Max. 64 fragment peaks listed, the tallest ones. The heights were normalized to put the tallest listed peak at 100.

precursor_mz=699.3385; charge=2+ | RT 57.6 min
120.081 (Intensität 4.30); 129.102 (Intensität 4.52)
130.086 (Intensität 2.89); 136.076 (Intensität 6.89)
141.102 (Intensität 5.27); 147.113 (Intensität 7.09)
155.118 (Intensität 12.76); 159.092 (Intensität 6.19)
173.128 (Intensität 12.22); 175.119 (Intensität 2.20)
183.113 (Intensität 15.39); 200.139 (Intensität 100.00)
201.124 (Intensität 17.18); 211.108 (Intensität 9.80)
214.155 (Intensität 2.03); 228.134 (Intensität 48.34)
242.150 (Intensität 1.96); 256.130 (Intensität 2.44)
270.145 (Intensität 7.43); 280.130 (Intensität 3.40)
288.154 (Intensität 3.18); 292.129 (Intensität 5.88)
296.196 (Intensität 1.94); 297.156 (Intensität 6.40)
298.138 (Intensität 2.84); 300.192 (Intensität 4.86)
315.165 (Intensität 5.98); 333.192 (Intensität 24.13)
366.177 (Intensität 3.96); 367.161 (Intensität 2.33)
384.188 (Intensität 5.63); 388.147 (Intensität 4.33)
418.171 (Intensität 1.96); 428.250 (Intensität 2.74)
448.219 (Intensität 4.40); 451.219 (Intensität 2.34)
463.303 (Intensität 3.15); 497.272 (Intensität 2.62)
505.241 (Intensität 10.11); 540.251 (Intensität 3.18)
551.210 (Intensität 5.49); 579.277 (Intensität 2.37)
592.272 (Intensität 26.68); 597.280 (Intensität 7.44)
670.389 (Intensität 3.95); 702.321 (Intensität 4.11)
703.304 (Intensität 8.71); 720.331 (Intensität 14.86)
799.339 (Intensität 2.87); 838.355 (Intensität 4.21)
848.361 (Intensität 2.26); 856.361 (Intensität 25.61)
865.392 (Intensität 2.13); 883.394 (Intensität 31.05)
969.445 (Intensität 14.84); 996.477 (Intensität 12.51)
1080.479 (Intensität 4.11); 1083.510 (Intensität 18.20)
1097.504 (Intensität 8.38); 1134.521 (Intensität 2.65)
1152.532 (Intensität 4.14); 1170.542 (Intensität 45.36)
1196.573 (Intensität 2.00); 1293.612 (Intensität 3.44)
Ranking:
1. NLSSLYQSGDWK [99%]
PTMs: none
Formula: C62H92N16O21
Precursor mass error: +0.1 ppm
Matched intensity: 77%
Cleavages seen: 10 of 11
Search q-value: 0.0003
Precursor neutral mass: 1396.662 Da
Fragment assignments: 200.139 a2, 228.134 b2, 1170.542 y10, 883.394 y7, 592.272 y5, 333.192 y2, 1083.510 y9, 201.124 int. LS, 183.113 int. LS-H2O, 720.331 y6, 996.477 y8, 173.128 int. LS-CO, 505.241 y4, 211.108 b2-NH3, 703.304 y6-NH3, 270.145 int. LSS-H2O, 147.113 y1, 136.076 immonium Y, 297.156 b3-H2O, 159.092 immonium W, 315.165 b3, 292.129 int. YQ, 384.188 b4-H2O, 129.102 y1-H2O, 448.219 y3, 388.147 int. QSGD, 1152.532 y10-H2O, 702.321 y6-H2O, 288.154 int. LSS, 130.086 y1-NH3, 298.138 b3-NH3, 497.272 b5-H2O, 451.219 int. SSLY, 865.392 y7-H2O

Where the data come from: Proteins were cut into peptides with trypsin. Recorded with HCD fragmentation (instrument: Orbitrap Exploris 480).